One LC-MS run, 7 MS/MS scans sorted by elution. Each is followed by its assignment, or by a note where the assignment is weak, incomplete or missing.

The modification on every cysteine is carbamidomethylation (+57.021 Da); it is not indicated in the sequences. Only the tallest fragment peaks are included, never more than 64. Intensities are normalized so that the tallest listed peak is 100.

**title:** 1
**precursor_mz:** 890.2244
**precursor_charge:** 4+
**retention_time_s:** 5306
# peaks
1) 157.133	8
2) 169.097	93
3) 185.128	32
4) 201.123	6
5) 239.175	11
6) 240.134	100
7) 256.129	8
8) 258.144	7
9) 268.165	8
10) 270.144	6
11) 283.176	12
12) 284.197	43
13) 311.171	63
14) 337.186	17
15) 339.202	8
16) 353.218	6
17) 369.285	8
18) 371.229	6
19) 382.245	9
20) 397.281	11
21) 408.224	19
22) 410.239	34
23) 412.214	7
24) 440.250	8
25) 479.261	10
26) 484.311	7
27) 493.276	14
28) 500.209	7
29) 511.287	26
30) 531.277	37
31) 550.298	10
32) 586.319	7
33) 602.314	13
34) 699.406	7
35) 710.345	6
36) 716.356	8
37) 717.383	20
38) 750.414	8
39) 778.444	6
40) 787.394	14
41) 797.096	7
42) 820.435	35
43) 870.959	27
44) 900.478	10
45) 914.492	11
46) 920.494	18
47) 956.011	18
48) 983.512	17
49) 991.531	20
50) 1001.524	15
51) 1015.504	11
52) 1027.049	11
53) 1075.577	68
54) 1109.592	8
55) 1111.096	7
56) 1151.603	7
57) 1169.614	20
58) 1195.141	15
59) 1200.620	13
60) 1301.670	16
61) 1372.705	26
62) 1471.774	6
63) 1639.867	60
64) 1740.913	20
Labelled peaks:
m/z 531.28: y5
m/z 602.31: y6 +A
m/z 716.36: y7 +N
m/z 787.39: y8 +A
m/z 900.48: y9 +I
m/z 1015.50: y10 +D
m/z 1200.62: y12 +GK
m/z 1301.67: y13 +T
m/z 1372.71: y14 +A
m/z 1471.77: y15 +V
m/z 1639.87: y17 +PA
m/z 820.44: y17^2
m/z 1740.91: y18 +T
m/z 870.96: y18^2
m/z 920.49: y19^2 +V
m/z 956.01: y20^2 +A
m/z 991.53: y21^2 +A
m/z 1027.05: y22^2 +A
m/z 1075.58: y23^2 +P
m/z 717.38: y23^3
m/z 1111.10: y24^2 +A
m/z 1195.14: y26^2 +PA
m/z 797.10: y26^3
m/z 185.13: b2 +LA
m/z 284.20: b3 +V
m/z 397.28: b4 +I
m/z 484.31: b5 +S
m/z 699.41: b8 +GSA
m/z 914.49: b11 +SGA
m/z 1001.52: b12 +S
m/z 1169.61: b14 +PA
m/z 258.14: y2-H2O
m/z 983.51: b12-H2O
m/z 1151.60: b14-H2O
m/z 157.13: a2
m/z 369.29: a4
m/z 169.10: internal-PA
m/z 201.12: internal-IS
m/z 240.13: internal-APA
m/z 256.13: internal-ASP
m/z 268.17: internal-PAV
m/z 270.14: internal-TPA
m/z 311.17: internal-APAA
m/z 337.19: internal-PAPA
m/z 339.20: internal-PAVA
m/z 371.23: internal-AVIS
m/z 408.22: internal-PAPAA
m/z 410.24: internal-PAAAV
m/z 440.25: internal-PAVAT
m/z 479.26: internal-PAAPAA
m/z 511.29: internal-PAAAVT
Proposed sequence: LAVISGSASGASPAPAAPAAAVTPAVATGKDIANAPSAEK
Estimated confidence: 0.99
Error: -1.5 ppm | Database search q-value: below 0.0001 | Protein: Dihydrolipoyllysine-residue succinyltransferase component of 2-oxoglutarate dehydrogenase complex (sucB, Q5LXC8) | Residues: 172-211 | Measured neutral mass: 3556.868 Da | Residues the ladder does not order: L1-A2, G6-A8, S9-A11, P13-A14, P15-A16, P24-A25, G29-K30, P36-K40

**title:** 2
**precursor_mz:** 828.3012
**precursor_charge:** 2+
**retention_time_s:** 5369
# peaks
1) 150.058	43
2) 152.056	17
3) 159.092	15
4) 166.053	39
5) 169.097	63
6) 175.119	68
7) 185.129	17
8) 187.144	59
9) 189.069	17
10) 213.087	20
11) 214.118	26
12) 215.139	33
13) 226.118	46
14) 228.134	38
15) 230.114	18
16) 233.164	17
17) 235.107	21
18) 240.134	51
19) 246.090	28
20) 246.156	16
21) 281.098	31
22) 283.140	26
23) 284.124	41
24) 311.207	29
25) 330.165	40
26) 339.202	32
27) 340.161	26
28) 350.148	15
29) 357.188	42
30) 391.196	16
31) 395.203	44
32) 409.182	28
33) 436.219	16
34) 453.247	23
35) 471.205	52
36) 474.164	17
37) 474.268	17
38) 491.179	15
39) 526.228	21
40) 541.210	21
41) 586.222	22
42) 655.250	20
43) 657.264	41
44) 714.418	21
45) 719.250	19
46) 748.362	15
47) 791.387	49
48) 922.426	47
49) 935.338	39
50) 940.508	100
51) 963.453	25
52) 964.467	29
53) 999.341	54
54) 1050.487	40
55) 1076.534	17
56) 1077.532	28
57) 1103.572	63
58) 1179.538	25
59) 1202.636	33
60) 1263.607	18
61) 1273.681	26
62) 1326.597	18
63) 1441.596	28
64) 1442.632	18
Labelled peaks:
m/z 150.06: y1 +M
m/z 281.10: y2 +M
m/z 999.34: y10
m/z 284.12: b3 +DAP
m/z 526.23: b7
m/z 657.26: b8 +M
m/z 935.34: y10-CH4SO
Proposed sequence: DAPAGGGMPDMGGM[+15.9949]GGMM
Estimated confidence: 0.45
Alternatives: DAPAGGGMPDM[+15.9949]GGMGGMM (0.40)
Protein: Chaperonin GroEL (groEL, Q5LV15) | Residues: 529-546 | Measured neutral mass: 1654.588 Da

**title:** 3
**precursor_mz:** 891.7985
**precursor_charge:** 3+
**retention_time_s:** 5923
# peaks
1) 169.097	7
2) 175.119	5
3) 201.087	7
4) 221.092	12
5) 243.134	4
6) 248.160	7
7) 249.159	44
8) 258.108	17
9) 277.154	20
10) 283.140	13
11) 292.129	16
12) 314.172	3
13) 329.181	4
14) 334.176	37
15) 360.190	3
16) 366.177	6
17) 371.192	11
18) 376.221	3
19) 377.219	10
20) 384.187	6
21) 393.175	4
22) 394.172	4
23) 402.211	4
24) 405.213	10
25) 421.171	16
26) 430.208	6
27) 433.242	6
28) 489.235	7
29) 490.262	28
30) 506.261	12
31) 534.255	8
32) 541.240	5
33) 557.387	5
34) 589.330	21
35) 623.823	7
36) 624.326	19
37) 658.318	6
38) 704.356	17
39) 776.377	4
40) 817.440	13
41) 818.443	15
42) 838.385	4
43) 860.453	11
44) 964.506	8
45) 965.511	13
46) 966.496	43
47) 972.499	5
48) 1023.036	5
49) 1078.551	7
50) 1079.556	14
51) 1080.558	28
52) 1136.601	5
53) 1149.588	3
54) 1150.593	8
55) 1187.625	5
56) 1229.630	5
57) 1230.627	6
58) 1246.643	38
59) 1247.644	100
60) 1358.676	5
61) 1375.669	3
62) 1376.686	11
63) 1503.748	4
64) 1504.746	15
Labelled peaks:
m/z 175.12: y1 +R
m/z 557.39: y4 +LIR
m/z 860.45: y16^2
m/z 966.50: y18^2 +PD
m/z 1023.04: y19^2 +I
m/z 1136.60: y21^2 +IN
m/z 283.14: b4-H2O
m/z 384.19: b5-H2O
Proposed sequence: AGATTINIPDTVGYTAPAESADLIRR
Estimated confidence: 0.60
Measured neutral mass: 2672.374 Da
Another precursor seems to contribute: LYGAEPANFLDVGGGATK [z=2] - y2 248.16, b2 277.15, b3 334.18, y4 376.22, b4 405.21, y5 433.24, y6 490.26, b5 534.26, y7 589.33, y8 704.36, y9 817.44, y10 964.51, y11 1078.55, y12 1149.59, y13 1246.64, y16 1503.75

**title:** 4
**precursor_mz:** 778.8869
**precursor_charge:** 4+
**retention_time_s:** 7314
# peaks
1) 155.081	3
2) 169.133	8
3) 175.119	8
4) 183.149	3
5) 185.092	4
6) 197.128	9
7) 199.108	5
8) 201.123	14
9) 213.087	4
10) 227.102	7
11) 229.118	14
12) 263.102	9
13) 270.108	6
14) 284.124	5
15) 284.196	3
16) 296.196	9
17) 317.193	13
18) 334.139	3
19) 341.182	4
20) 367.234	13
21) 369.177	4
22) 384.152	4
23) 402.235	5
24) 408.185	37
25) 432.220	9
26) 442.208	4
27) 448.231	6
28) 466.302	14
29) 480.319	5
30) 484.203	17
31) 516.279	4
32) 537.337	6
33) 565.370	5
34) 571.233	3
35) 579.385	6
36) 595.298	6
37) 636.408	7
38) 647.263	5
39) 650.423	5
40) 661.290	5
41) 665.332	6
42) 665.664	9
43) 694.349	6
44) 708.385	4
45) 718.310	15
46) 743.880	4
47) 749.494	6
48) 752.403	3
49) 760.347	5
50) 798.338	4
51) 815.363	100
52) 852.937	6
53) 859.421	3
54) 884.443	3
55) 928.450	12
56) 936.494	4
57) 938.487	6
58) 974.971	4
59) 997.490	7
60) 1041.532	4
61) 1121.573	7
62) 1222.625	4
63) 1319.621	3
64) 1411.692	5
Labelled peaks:
m/z 175.12: y1 +R
m/z 317.19: y3 +AA
m/z 432.22: y4 +D
m/z 661.29: y6 +ND
m/z 718.31: y7 +G
m/z 815.36: y8 +P
m/z 408.19: y8^2
m/z 928.45: y9 +I
m/z 1041.53: y10 +I
m/z 1319.62: y12 +DY
m/z 284.20: b3 +LGI
m/z 480.32: b5 +PV
m/z 579.39: b6 +V
m/z 650.42: b7 +A
m/z 749.49: b8 +V
m/z 798.34: y8-NH3
m/z 155.08: internal-PG
m/z 169.13: internal-PV-CO
m/z 185.09: internal-SP
m/z 197.13: internal-PV
m/z 213.09: internal-PD
m/z 270.11: internal-PDG
m/z 296.20: internal-PVV
m/z 367.23: internal-GIPV
m/z 369.18: internal-PDGV
m/z 384.15: internal-PGND
m/z 466.30: internal-PVVAV
m/z 484.20: internal-PDGVD
m/z 565.37: internal-PVVAVV
m/z 647.26: internal-PDGVDY
Proposed sequence: LGIPVVAVVDTNCSPDGVDYIIPGNDDAAR
Estimated confidence: 0.90
Error: +0.1 ppm | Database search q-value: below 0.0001 | Protein: Small ribosomal subunit protein uS2 (rpsB, Q5LRZ4) | Residues: 180-209 | Measured neutral mass: 3111.518 Da | Residues the ladder does not order: L1-I3, P4-V5, V9-V18, D19-Y20, N25-D26
Another precursor seems to contribute: EVLPEGWLSADTVWHVNPTGK [z=3] - b2 229.12, y4 402.24, y5 516.28, y7 752.40, y8 938.49, y13 1411.69

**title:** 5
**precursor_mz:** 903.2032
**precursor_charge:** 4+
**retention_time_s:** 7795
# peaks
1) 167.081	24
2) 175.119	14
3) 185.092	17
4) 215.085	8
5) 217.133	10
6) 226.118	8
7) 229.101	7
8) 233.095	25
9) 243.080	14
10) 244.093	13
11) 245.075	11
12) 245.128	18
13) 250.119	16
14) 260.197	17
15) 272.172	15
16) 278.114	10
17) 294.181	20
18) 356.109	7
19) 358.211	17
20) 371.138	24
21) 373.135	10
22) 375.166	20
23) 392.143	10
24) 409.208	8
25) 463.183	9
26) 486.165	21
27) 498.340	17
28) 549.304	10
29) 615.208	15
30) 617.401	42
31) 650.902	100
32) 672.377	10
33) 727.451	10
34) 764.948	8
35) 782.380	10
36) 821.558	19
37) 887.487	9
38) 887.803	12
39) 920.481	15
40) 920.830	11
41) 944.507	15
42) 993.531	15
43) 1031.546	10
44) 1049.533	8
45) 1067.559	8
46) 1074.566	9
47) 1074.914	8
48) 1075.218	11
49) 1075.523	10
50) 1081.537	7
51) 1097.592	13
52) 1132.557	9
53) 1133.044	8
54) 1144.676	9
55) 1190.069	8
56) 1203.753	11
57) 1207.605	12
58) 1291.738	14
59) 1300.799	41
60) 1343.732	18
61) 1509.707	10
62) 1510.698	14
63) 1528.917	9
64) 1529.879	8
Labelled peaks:
m/z 260.20: y2 +IK
m/z 617.40: y5 +PFI
m/z 1144.68: y10
m/z 1291.74: y11 +F
m/z 887.49: y25^3
m/z 920.48: y26^3 +V
m/z 1074.57: y30^3
m/z 1529.88: y14-H2O
m/z 243.08: b2-H2O
m/z 371.14: b3-H2O
m/z 486.17: b4-H2O
m/z 615.21: b5-H2O
m/z 233.10: a2
m/z 373.14: internal-QDE
m/z 463.18: internal-DEFA
Proposed sequence: EMQDEFAVASQNKAEAAQNAGKFADEIVPFIIK
Estimated confidence: 0.60
Measured neutral mass: 3608.784 Da

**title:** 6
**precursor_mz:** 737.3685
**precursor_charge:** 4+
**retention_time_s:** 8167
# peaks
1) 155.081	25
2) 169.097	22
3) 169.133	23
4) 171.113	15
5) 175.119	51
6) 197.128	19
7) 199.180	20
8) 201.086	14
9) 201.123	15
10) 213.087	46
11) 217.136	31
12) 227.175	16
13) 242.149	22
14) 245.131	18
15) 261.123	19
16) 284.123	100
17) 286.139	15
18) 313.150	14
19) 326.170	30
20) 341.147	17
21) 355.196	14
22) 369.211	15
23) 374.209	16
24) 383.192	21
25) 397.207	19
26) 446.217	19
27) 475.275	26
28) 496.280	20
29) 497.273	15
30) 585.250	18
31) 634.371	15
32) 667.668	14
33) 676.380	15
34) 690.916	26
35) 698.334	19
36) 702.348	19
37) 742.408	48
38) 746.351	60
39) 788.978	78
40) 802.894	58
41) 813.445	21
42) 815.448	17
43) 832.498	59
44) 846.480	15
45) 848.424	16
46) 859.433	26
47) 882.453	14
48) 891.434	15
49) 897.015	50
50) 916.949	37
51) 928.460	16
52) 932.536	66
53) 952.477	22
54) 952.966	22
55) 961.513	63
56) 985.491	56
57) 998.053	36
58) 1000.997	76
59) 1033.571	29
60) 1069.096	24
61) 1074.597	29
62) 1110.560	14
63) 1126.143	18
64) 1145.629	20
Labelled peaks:
m/z 175.12: y1 +R
m/z 475.28: y4 +GSR
m/z 891.43: y8
m/z 446.22: y8^2
m/z 746.35: y14^2
m/z 802.89: y15^2 +L
m/z 859.43: y16^2 +I
m/z 916.95: y17^2 +D
m/z 952.48: y18^2 +A
m/z 1001.00: y19^2 +P
m/z 667.67: y19^3
m/z 242.15: b2 +IQ
m/z 702.35: b6
m/z 928.46: b8-H2O
m/z 284.12: internal-PAD
m/z 326.17: internal-PDL
m/z 397.21: internal-PADI
Proposed sequence: IQFTPDLMPADILGSEVLDTAEDGSRR
Estimated confidence: 0.90
Error: +0.3 ppm | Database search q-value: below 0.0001 | Protein: ATPase, MoxR family (SPO0139, Q5LWU6) | Residues: 77-103 | Measured neutral mass: 2945.445 Da | Residues the ladder does not order: I1-Q2, F3-D6, L7-M8, G14-D19, T20-D23, G24-R26
Another precursor seems to contribute: MIETPYLLFLGDAPDQLAAK [z=3] - b2 245.13, y7 742.41, y8 813.45, b7 848.42, y10 985.49

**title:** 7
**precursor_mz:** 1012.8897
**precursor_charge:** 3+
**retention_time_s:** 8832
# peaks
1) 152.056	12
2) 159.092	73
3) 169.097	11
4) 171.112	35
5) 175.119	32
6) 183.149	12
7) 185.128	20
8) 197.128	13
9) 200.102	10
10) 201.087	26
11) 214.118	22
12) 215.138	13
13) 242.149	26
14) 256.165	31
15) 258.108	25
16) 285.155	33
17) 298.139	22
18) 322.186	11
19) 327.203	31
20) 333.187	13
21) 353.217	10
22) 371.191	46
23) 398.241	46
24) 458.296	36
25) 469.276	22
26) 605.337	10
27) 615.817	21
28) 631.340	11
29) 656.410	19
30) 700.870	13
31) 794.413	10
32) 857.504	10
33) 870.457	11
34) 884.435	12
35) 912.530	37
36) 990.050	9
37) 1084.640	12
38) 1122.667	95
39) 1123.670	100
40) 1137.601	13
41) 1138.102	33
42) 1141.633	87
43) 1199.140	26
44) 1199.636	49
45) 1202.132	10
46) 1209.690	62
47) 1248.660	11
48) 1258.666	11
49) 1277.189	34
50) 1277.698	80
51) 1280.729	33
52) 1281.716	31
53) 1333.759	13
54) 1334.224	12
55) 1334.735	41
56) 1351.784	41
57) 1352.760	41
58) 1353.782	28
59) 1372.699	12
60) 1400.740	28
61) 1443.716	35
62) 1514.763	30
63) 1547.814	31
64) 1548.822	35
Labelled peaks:
m/z 175.12: y1 +R
m/z 1277.19: y24^2
m/z 171.11: b2 +VA
m/z 242.15: b3 +A
m/z 371.19: b4 +E
m/z 1277.70: y24^2 13C
Proposed sequence: VAAEIGTPEVLIEEMVSDAVAELLIGVIR
Estimated confidence: 0.60
Measured neutral mass: 3035.647 Da

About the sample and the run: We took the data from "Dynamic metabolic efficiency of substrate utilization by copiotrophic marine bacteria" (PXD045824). The study's record names Alteromonas macleodii and Ruegeria pomeroyi DSS-3. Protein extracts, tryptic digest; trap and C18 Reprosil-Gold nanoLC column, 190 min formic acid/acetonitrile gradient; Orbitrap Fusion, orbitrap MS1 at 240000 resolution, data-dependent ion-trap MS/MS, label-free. Recorded for this sample: strain: DSS-3; material: cells; medium: glucose + acetate. Protease for the digest: trypsin. Acquisition instrument: Orbitrap Fusion.